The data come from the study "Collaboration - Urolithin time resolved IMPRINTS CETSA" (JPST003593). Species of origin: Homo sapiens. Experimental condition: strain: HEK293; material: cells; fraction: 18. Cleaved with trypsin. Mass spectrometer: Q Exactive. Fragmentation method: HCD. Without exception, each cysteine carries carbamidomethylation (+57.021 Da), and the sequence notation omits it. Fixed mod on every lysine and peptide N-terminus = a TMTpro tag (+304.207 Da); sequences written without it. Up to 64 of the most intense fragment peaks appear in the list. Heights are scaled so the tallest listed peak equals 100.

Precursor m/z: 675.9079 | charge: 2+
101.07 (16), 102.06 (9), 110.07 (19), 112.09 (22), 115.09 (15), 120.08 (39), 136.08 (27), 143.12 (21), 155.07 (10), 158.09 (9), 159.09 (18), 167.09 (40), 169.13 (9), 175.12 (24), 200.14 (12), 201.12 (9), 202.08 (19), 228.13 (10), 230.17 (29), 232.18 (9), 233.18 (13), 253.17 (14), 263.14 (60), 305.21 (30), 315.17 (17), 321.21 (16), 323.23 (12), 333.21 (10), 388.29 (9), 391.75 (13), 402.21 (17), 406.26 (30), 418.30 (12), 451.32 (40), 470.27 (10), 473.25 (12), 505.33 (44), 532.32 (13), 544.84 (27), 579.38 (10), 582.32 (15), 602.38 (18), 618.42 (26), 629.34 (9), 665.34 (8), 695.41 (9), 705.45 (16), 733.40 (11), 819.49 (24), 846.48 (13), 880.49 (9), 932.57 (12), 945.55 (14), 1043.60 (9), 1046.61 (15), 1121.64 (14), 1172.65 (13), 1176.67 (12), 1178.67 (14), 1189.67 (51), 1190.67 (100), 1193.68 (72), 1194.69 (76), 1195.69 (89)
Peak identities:
- 263.14: y2
- 532.32: y4
- 733.40: y6
- 846.48: y7
- 945.55: y8
- 406.26: b1
- 505.33: b2
- 618.42: b3
- 705.45: b4
- 819.49: b5
- 544.84: b7 2+
- 402.21: y3-NH3
- 629.34: y5-NH3
- 315.17: internal ISN
- 112.09: R-NH3 immonium
- 120.08: F immonium
- 305.21: whole tag
Sequence: TVISNLRPF (high)
Modifications: only the fixed ones; Formula: C56[13C]7H104N14[15N]2O16; Error: +1.5 ppm; Bond coverage: 6 of 8; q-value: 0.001; Protein match: Insulin-like growth factor 1 receptor (IGF1R, P08069); Protein positions: 788-796; Protein's organism: Homo sapiens; Precursor neutral mass: 1349.801 Da; Cleavage: one end was not made by the enzyme; Order not fixed by the main ion series: L6-R7, P8-F9